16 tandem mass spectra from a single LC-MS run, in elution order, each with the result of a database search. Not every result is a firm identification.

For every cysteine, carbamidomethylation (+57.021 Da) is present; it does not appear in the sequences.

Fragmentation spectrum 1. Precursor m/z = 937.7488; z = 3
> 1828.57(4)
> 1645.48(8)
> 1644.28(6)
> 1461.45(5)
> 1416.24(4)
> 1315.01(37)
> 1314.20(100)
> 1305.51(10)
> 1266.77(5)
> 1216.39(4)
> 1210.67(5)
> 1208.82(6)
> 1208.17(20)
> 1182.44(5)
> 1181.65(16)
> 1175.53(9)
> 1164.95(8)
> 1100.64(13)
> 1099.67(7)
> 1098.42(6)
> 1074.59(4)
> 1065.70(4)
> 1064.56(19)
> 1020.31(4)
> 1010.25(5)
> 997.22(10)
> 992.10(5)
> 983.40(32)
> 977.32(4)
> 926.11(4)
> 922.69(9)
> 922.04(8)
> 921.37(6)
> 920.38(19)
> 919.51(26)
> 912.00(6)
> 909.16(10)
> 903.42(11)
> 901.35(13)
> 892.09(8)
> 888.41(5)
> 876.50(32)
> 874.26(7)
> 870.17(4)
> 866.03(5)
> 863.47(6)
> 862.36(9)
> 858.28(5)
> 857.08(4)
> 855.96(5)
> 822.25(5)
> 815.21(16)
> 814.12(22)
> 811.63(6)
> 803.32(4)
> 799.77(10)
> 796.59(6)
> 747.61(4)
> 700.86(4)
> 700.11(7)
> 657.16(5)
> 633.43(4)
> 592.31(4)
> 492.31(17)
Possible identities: {"SPPDSEAYYGETDSDVDGPATQEKPR": 0.90}
Monoisotopic mass: 2810.2155 Da
Peaks accounted for:
y9 2+	492.31
y10	1098.42
y17 2+	901.35
y19 2+	1064.56
y22 2+	1208.17
y24 2+	1314.20
y24 3+	876.50
y25 3+	909.16
b9	1010.25
b17	1828.57
b19 2+	992.10
y9 or y18 2+	983.40
y24-H2O 2+ or y24-NH3 2+	1305.51

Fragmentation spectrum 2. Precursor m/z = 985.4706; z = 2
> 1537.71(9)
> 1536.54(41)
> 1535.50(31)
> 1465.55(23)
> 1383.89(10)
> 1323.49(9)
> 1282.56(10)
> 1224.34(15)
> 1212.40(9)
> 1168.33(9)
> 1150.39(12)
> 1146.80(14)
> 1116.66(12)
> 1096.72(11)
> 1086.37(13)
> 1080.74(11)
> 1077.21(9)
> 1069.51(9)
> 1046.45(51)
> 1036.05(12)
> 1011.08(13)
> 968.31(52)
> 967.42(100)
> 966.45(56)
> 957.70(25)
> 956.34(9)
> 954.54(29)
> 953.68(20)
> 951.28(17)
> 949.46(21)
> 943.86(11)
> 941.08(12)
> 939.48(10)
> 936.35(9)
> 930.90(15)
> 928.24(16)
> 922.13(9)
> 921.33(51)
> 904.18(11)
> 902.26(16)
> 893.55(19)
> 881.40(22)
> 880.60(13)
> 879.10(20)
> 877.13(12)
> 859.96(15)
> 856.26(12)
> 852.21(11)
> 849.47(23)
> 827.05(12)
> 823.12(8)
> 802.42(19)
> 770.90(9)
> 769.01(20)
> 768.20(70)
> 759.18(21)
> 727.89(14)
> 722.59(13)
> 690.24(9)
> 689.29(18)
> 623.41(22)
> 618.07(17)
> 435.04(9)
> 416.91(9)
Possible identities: {"FTSVPDSM(ox)GMVLAQQNTK": 0.80, "FTSVPDSMGM(ox)VLAQQNTK": 0.10}
Same sequence; the site is what is uncertain.
Peaks accounted for, taking the likeliest candidate:
y5	618.07
y6	689.29
y7	802.42
y12	1323.49
y14	1535.50
y14 2+	768.20
b4	435.04
b8	881.40
b10	1069.51
b11	1168.33
b11-H2O	1150.39
y6 isotope	690.24

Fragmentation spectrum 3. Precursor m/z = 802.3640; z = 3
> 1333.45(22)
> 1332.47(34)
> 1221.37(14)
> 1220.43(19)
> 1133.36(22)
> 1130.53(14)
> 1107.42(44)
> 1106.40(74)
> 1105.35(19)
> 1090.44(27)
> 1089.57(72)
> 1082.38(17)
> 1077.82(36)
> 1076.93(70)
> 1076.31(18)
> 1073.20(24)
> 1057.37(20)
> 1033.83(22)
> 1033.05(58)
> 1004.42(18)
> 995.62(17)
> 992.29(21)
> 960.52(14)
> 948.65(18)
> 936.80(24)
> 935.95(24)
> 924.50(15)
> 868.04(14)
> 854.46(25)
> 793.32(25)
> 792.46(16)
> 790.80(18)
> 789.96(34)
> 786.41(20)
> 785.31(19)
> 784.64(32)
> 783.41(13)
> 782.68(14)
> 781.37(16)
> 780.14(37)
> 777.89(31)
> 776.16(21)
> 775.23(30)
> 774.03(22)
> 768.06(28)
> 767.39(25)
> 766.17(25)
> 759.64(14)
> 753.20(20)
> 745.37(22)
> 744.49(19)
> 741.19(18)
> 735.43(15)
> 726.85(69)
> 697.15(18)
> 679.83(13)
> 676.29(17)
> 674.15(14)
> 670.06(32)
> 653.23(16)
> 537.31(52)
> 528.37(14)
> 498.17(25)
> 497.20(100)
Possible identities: {"NILGHYVGSFEDPYHTHCMK": 0.90}
Monoisotopic mass: 2404.0729 Da
Peaks accounted for:
y5	676.29
y8	1073.20
y15 2+	935.95
y16 2+	1004.42
y16 3+	670.06
y17 2+	1033.05
y18 2+	1089.57
y18 3+	726.85
b12	1332.47
y8 2+ or y13 3+	537.31
y14 2+ or b8	854.46
b12 isotope	1333.45

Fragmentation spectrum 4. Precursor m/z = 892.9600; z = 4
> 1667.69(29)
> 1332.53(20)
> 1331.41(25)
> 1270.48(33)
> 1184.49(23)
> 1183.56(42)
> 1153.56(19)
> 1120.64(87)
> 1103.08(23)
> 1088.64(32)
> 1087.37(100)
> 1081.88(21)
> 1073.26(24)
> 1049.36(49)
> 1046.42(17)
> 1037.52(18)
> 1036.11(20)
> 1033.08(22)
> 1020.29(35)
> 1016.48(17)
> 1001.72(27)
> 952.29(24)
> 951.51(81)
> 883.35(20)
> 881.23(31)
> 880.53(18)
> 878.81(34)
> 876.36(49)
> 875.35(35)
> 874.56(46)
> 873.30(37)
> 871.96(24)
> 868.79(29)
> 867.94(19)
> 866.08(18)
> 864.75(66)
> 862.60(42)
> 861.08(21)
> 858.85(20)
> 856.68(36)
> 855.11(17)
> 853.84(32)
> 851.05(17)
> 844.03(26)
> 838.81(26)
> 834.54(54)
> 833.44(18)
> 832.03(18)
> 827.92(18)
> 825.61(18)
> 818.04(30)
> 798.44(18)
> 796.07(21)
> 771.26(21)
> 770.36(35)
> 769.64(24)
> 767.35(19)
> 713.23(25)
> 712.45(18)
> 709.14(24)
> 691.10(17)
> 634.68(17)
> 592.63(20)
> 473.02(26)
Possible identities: {"LPVNSGVEVEREDNEPPPLQVSPTSKPTVPNDK": 0.90}
Monoisotopic mass: 3567.8057 Da
Peaks accounted for:
y4	473.02
y7	770.36
y11	1183.56
y12	1270.48
y18 2+	951.51
y18 3+	634.68
y19 2+	1016.48
y20 2+	1073.26
y28 3+	1020.29
y29 3+	1049.36
y30 3+	1087.37
b15	1667.69
b15 2+	834.54
b16 2+	883.35
b29 3+	1033.08
y7 isotope	771.26
y11 isotope	1184.49

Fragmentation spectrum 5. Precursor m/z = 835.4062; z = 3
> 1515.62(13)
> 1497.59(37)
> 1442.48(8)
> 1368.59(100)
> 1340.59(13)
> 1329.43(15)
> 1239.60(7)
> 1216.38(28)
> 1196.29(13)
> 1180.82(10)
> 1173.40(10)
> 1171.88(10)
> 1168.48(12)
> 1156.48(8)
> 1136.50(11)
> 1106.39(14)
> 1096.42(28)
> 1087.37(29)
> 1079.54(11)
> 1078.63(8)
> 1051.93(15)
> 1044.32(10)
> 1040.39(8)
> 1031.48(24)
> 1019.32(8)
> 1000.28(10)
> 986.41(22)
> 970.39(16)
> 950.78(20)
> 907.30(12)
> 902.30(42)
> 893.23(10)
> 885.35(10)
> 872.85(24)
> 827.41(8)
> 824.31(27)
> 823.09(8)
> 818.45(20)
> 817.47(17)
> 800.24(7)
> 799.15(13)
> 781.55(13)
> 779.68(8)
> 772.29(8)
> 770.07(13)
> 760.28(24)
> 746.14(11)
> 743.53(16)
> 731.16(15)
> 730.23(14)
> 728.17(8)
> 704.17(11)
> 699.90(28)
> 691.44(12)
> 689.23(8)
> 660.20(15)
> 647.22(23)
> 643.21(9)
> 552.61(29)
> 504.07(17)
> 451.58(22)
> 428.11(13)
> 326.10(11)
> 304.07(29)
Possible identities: {"GSSAVTNELCSPPGSSNVAGTSLSPK": 0.90}
Monoisotopic mass: 2503.1860 Da
Peaks accounted for:
y7	689.23
y8	760.28
y15 2+	699.90
y16 2+	743.53
y21 2+	1051.93
y24 2+	1180.82
b8	746.14
b10	1019.32
b11	1106.39
b18 2+	872.85
b23 2+	1087.37

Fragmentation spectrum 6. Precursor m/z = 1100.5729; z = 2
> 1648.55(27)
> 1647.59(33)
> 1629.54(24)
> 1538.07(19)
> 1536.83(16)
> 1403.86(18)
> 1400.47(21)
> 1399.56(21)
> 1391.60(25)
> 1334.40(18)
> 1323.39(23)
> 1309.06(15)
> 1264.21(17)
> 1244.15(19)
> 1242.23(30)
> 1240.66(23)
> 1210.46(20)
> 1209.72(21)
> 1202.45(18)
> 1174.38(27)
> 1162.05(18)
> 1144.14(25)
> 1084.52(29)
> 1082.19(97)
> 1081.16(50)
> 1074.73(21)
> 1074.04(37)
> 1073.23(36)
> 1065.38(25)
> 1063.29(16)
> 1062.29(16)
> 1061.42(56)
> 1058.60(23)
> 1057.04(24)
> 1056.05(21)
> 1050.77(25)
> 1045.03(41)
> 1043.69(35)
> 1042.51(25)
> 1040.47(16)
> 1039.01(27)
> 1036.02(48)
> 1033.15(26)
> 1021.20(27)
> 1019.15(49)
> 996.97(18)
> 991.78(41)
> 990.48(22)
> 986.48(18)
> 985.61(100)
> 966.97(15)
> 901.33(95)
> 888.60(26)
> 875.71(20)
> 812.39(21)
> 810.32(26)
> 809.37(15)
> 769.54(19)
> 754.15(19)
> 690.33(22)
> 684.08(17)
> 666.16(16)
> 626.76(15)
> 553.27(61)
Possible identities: {"ETPAPSPEGATTAPVQIPPSPR": 0.90}
Monoisotopic mass: 2199.1172 Da
Peaks accounted for:
y5	553.27
y6	666.16
y9	990.48
y10	1061.42
y13	1334.40
y14	1391.60
y18 2+	901.33
y20 2+	985.61
y21 2+	1036.02
b13	1210.46
b17	1647.59
b17-H2O	1629.54
b8 or y16 2+	809.37
y10 isotope	1062.29
b17 isotope	1648.55

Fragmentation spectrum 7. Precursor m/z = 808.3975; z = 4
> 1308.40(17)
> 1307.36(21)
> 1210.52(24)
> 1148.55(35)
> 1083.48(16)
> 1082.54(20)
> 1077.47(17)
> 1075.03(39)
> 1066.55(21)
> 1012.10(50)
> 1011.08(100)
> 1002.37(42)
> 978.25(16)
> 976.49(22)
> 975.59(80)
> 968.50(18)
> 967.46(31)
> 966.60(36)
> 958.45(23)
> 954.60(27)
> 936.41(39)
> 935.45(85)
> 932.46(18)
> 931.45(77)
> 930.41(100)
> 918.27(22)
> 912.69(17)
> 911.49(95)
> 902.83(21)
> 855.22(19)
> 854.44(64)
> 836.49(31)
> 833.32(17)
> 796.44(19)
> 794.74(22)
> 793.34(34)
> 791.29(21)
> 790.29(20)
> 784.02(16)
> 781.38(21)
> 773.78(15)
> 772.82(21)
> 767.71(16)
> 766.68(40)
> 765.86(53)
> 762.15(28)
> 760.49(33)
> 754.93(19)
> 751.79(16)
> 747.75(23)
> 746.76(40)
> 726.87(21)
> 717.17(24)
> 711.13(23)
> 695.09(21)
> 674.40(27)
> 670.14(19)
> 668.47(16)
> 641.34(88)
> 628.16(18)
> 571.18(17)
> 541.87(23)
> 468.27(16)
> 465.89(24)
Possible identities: {"LLGPQNAAAVFQAQNSDVQDSPQHNPEQAR": 0.90}
Monoisotopic mass: 3229.5501 Da
Peaks accounted for:
y15 2+	854.44
y16 2+	911.49
y17 2+	975.59
y18 2+	1011.08
y19 2+	1075.03
y19 3+	717.17
y20 2+	1148.55
y28 3+	1002.37
b9	836.49
b10	935.45
b11	1082.54
b12	1210.52
b25-H2O 2+	1307.36
b10 isotope	936.41
b11 isotope	1083.48

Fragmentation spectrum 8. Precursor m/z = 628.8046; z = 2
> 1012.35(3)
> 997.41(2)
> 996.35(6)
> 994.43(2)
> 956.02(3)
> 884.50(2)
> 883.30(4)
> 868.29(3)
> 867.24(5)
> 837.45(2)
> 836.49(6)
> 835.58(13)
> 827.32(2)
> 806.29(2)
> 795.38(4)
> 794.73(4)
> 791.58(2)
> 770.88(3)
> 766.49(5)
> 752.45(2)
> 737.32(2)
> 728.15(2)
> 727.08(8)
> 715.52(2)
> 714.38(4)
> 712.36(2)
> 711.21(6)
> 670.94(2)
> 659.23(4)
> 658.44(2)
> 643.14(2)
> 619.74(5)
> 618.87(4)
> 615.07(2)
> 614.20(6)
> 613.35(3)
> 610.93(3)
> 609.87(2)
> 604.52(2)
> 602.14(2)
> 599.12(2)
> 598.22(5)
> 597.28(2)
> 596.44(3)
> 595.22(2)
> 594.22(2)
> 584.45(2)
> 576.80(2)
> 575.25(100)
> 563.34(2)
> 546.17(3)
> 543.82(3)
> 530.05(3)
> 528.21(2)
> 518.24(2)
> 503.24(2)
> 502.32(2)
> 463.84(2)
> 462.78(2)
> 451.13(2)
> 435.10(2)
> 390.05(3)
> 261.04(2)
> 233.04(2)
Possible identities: {"M(ox)IEGVLYEMR": 0.80, "MIEGVLYEM(ox)R": 0.10}
Same sequence; the site is what is uncertain.
Peaks accounted for, taking the likeliest candidate:
y3	435.10
y4	598.22
y5	711.21
y7	867.24
y8	996.35
b2	261.04
b3	390.05
b5	546.17
b6	659.23
precursor-H2O 2+	619.74
y4 isotope	599.12
y5 isotope	712.36
y7 isotope	868.29
y8 isotope	997.41

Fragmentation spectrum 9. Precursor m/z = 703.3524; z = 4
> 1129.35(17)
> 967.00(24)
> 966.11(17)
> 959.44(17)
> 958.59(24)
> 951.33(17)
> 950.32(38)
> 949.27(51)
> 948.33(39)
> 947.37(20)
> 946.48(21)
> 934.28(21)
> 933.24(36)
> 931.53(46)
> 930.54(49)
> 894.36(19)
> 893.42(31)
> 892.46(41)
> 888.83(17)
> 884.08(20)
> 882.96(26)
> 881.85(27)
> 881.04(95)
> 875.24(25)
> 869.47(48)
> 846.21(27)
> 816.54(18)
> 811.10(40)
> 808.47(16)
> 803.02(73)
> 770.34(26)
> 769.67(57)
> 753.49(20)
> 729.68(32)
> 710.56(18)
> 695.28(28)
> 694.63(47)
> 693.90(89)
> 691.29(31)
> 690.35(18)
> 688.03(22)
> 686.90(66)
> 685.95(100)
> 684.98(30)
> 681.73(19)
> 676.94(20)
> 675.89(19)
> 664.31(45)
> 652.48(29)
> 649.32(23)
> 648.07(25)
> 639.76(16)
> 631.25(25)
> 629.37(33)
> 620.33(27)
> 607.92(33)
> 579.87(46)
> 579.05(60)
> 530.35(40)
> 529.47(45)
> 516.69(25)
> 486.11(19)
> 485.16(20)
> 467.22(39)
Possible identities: {"GESLVAEEAHSHLSLAEVGTEEFLQK": 0.90}
Monoisotopic mass: 2809.3770 Da
Peaks accounted for:
y5	664.31
b16 2+	816.54
b17 2+	881.04
b18 2+	930.54

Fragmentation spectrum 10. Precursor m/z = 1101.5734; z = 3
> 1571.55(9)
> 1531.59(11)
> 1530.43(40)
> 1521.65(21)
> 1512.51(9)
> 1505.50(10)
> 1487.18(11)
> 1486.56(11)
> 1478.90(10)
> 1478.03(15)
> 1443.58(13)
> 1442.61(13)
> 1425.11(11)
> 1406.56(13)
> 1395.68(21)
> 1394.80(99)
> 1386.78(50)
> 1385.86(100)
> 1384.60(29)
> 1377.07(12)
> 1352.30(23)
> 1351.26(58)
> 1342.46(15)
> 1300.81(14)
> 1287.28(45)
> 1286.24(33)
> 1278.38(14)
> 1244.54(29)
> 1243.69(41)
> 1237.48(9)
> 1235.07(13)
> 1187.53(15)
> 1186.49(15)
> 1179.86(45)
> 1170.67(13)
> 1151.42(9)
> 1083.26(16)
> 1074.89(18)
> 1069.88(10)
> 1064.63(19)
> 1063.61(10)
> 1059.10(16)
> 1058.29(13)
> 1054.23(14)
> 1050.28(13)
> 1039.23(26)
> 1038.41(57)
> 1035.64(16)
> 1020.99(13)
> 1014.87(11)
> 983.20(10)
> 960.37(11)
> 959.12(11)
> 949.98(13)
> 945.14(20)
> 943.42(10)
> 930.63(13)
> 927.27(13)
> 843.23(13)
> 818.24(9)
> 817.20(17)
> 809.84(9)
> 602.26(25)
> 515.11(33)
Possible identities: {"LDSTQLQQLHNQVLLEQQQLQNTSPSSPK": 0.99}
Monoisotopic mass: 3301.6902 Da
Peaks accounted for:
y5	515.11
y6	602.26
y8	817.20
y9	945.14
y10	1058.29
y11	1186.49
y13	1442.61
y14	1571.55
y15 2+	843.23
y19 2+	1069.88
b11	1278.38
b12	1406.56
b13	1505.50
b14 2+	809.84
b18 2+	1059.10
b20 2+	1179.86
b21 2+	1243.69
b22 2+	1300.81
b23 2+	1351.26
b24 2+	1394.80
b26 2+	1486.56
b27 2+	1530.43
y9-H2O	927.27
b20-H2O 2+	1170.67
y8 isotope	818.24

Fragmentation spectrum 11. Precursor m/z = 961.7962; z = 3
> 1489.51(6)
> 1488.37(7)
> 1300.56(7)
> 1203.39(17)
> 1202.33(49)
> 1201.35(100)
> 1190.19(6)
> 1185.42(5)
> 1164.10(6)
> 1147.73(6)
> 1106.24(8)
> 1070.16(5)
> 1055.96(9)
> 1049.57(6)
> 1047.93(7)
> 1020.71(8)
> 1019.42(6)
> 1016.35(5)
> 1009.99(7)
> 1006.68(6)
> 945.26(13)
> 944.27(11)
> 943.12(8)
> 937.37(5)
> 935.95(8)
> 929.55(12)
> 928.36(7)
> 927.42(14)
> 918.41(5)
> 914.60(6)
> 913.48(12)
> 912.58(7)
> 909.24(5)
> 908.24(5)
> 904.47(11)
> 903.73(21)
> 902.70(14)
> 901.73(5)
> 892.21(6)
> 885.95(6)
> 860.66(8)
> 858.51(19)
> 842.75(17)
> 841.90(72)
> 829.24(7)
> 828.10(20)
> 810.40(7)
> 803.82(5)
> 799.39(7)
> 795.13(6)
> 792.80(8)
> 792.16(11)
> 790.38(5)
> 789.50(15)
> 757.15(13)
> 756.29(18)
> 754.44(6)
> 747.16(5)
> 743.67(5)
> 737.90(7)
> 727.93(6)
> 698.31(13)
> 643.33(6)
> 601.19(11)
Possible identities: {"LDREEIKPVMALGMVPMCSYQMER": 0.90}
Monoisotopic mass: 2882.3621 Da
Peaks accounted for:
y9	1201.35
y9 2+	601.19
y10	1300.56
y15 2+	902.70
b5	643.33
b6	756.29
b12 2+	698.31
b15 2+	841.90
y16-H2O 2+	943.12
y18-NH3 2+ or y18-H2O 2+	1055.96
y9 isotope	1202.33

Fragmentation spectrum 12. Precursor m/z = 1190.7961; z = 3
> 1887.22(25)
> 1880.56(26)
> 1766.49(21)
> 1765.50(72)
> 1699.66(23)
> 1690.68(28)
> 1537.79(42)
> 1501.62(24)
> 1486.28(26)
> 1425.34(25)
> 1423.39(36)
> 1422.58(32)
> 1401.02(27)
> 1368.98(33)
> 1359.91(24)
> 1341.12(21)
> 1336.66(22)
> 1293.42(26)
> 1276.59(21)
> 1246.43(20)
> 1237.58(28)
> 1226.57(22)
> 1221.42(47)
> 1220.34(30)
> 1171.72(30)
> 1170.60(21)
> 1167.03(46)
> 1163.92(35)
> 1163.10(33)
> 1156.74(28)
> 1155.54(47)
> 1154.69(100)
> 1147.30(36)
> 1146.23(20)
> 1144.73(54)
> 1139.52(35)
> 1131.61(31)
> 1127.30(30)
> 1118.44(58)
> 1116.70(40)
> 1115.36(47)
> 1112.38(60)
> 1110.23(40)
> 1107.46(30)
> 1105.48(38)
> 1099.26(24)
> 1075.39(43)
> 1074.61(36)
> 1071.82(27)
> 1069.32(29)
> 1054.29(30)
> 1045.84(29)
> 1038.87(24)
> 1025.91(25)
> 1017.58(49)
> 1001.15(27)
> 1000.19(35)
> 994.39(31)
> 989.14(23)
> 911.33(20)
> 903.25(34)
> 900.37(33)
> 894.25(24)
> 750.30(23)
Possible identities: {"LYSEDYDEDYEDDLDSGNWMDSYDSTSNAR": 0.90}
Monoisotopic mass: 3569.3485 Da
Peaks accounted for:
y7	750.30
y9	1000.19
y10	1115.36
y11	1246.43
y15	1690.68
y16 2+	903.25
y18 2+	1017.58
y19 2+	1075.39
y20 2+	1139.52
y21 2+	1221.42
y24 2+	1401.02
b10	1293.42
b11	1422.58
b14	1765.50
b15	1880.56
b19 2+	1163.10
y16-H2O 2+	894.25
y9 isotope	1001.15
b14 isotope	1766.49

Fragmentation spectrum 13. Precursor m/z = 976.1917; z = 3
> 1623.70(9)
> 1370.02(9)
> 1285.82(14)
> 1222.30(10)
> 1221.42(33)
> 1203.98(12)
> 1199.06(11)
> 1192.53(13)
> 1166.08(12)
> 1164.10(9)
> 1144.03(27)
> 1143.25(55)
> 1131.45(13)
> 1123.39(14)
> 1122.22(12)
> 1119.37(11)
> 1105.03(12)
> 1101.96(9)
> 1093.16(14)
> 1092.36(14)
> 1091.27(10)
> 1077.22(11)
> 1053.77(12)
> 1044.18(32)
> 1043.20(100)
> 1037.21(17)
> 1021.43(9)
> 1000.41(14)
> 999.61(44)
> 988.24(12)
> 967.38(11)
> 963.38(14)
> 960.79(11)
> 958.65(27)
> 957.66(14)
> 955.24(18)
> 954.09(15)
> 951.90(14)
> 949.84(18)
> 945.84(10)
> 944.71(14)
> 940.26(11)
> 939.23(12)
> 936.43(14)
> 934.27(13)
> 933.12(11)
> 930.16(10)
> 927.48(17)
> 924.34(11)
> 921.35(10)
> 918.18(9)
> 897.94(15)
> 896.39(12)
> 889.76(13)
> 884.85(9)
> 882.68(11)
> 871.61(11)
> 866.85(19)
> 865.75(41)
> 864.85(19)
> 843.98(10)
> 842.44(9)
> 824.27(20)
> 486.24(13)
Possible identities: {"NLEEGVTVSPGDPEAKPLIFTFVPTLR": 0.90}
Monoisotopic mass: 2925.5488 Da
Peaks accounted for:
y18 2+	999.61
y19 2+	1043.20
y21 2+	1143.25
y22 2+	1192.53
b8	842.44
b16	1623.70
y4 or b4	486.24
y23 2+ or b23 2+	1221.42
y24 2+ or y11-H2O	1285.82

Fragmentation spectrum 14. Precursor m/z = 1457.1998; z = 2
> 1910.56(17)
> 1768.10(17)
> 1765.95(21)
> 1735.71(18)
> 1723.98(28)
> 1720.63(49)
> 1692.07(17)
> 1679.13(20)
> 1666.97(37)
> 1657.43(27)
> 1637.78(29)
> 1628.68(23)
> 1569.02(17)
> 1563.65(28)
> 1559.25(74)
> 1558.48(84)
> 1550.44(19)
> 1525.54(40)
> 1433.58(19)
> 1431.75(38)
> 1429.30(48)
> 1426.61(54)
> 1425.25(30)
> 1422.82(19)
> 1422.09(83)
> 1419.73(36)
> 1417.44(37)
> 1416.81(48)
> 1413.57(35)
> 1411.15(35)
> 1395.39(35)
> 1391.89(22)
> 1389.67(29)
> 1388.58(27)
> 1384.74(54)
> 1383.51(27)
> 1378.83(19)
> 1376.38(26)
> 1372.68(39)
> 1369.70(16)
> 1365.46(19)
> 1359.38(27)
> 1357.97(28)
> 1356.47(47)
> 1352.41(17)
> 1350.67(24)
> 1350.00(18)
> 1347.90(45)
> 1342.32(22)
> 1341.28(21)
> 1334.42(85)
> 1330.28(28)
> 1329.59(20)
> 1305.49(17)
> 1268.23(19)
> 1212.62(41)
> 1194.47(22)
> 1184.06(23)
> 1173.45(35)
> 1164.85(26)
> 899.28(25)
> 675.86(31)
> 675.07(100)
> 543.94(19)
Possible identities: {"GWVSENIPVVITTEPTEDATVPESDDL": 0.60}
Peaks accounted for:
y6	675.07
y13	1388.58
b11	1194.47
b14	1525.54
b16	1723.98
b13-H2O	1378.83
y13 isotope	1389.67

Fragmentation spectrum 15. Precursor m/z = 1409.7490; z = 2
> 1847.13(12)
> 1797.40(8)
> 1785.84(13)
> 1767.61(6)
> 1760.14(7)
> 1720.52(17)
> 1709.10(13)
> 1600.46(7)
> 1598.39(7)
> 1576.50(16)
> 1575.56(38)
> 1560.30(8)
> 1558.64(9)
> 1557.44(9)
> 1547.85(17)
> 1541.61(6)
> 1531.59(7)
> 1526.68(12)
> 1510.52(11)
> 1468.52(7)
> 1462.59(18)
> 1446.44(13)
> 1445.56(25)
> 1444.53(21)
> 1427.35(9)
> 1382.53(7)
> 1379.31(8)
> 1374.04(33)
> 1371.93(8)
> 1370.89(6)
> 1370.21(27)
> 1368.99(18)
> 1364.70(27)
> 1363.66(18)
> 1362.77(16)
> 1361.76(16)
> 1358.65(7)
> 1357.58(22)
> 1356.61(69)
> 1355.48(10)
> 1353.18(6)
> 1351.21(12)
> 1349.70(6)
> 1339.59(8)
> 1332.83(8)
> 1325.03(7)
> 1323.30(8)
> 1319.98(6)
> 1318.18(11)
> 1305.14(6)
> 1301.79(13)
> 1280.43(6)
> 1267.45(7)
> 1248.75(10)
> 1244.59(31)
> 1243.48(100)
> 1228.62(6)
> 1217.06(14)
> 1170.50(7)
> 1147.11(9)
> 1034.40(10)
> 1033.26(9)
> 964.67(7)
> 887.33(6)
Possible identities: {"NPTLFIFAENDTVIPLEQVSTLTQK": 0.90}
Monoisotopic mass: 2817.4800 Da
Peaks accounted for:
y11	1243.48
y12	1356.61
b12	1363.66
b13	1462.59
b14	1575.56
y12-NH3	1339.59
b13-H2O	1444.53
b13-NH3	1445.56
y16 or b16	1785.84
y11 isotope	1244.59
y12 isotope	1357.58
b13-NH3 isotope	1446.44
b14 isotope	1576.50

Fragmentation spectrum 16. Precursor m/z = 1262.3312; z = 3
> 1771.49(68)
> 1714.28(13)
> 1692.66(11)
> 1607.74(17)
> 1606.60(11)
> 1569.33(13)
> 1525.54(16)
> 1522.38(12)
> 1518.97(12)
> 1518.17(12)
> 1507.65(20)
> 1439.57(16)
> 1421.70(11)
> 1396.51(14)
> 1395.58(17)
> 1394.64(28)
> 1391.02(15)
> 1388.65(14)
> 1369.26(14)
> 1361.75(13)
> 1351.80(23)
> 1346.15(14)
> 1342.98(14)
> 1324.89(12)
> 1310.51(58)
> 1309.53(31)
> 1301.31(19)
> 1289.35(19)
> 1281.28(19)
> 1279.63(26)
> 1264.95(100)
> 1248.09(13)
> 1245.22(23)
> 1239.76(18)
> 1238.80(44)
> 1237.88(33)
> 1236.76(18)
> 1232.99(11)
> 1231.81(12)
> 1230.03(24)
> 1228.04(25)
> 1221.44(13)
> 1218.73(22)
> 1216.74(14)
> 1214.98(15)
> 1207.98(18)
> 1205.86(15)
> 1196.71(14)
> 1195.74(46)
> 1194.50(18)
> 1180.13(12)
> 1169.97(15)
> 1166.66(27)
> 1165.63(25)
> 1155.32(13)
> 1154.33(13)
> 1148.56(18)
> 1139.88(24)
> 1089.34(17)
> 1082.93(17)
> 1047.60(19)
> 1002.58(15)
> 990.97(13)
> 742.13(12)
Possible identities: {"KPSPEELDKGIDPDSPLFQAILDNPVVQLGLTNPK": 0.90}
Monoisotopic mass: 3783.9935 Da
Peaks accounted for:
y11	1165.63
y12	1279.63
y13	1394.64
y14	1507.65
y20 2+	1089.34
y23 2+	1238.80
b11	1194.50
b12	1309.53
b19 2+	1047.60
b22 2+	1195.74
b24 2+	1310.51
b28 2+	1522.38
b30 2+	1607.74
b32 2+	1714.28
b33 2+	1771.49
y11-NH3	1148.56
b13-H2O	1388.65
b20 2+ or y30 3+	1082.93
y13 isotope	1395.58

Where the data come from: The protease here was trypsin. Which fragmentation method? CID. Low-resolution MS/MS; allow 0.5 m/z on fragment masses.